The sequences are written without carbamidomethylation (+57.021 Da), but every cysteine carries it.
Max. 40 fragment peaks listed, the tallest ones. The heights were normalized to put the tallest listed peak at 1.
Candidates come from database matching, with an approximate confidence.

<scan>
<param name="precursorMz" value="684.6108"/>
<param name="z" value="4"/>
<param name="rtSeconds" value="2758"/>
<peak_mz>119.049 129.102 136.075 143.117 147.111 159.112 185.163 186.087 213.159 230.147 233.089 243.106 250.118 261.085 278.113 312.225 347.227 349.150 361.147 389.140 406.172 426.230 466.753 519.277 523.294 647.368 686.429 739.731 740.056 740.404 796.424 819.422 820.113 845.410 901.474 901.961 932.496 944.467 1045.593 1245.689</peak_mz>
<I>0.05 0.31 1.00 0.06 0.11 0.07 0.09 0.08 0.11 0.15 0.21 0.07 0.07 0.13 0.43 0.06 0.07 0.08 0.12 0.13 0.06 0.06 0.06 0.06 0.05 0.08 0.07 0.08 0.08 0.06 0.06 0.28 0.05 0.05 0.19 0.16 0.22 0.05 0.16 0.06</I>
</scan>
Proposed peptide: YNAGISVTKPDACLSIILGDKGDSLK
ID confidence: 0.90
Runners-up: none
Chemical formula: C119H199N31O40S | Mass error: -2.6 ppm | Backbone bonds with an ion: 12 of 25 | Residues the ladder does not order: Y1-N2, I5-K9, P10-L14, S15-I16, G19-D20, G22-D23, S24-L25
Matched peaks: 129.102 [y1-H2O] | 136.075 [imm(Y)] | 147.111 [y1] | 186.087 [int. NA] | 230.147 [int. TK] | 243.106 [int. NAG] | 250.118 [a2] | 261.085 [b2-NH3] | 278.113 [b2] | 347.227 [y3] | 349.150 [b3] | 389.140 [b4-NH3] | 406.172 [b4] | 466.753 [y9^2] | 519.277 [y5] | 523.294 [y10^2] | 647.368 [y6] | 739.731 [b21^3] | 796.424 [y23^3] | 819.422 [y8] | 820.113 [y24^3] | 901.474 [y17^2] | 932.496 [y9] | 1045.593 [y10] | 1245.689 [y12]

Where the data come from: The sample originates from Arabidopsis thaliana. Sample details: strain: Col-0; material: seedling nuclei; time: 15-day-old seedlings; medium: MS medium with 1% sucrose; extract: nuclear protein extract. Digestion enzyme: trypsin. Acquired on Q Exactive Plus.